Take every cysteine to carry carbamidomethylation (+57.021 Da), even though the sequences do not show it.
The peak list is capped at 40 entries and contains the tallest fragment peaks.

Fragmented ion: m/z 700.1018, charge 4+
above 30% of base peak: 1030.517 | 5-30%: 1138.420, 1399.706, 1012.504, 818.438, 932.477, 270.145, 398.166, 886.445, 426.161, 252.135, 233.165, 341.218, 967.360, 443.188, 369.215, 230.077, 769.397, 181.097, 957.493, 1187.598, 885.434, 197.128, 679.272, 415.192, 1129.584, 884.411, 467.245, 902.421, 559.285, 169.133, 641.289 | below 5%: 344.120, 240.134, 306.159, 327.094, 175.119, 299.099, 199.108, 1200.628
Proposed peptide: GGDNVSEEKPVVSTPTAVPDGENKKDK (prob. 0.90)
Modifications: none
Theoretical neutral mass: 2796.3777 Da
Share of listed intensity explained: 56%
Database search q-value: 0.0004
Species: Cricetulus griseus
Precursor neutral mass: 2796.378 Da
Order not shown by the fragments: G1-D3, S6-T16, P19-D20, G21-K27
Fragment ions: int(PV-CO) = 169.133 | int(TP-H2O) = 181.097 | int(PV) = 197.128 | int(TP) = 199.108 | b3 = 230.077 | int(PTA-H2O) = 252.135 | int(PTA) = 270.145 | b4-NH3 = 327.094 | b4 = 344.120 | int(PTAV) = 369.215 | a5 = 415.192 | b5-NH3 = 426.161 | b5 = 443.188 | int(PDGENK) = 641.289 | y7 = 818.438 | y9-H2O = 1012.504 | y9 = 1030.517 | y10 = 1129.584 | y11 = 1200.628

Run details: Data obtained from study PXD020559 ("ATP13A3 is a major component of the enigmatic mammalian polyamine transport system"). The biological material was derived from Cricetulus griseus. Experimental condition: strain: CHO cells; material: cells; extract: membrane fraction. Peptides were produced with trypsin as the protease. Note that the instrument was Q Exactive HF. Where isotope peaks gave a fragment's charge, it was converted to its singly charged m/z.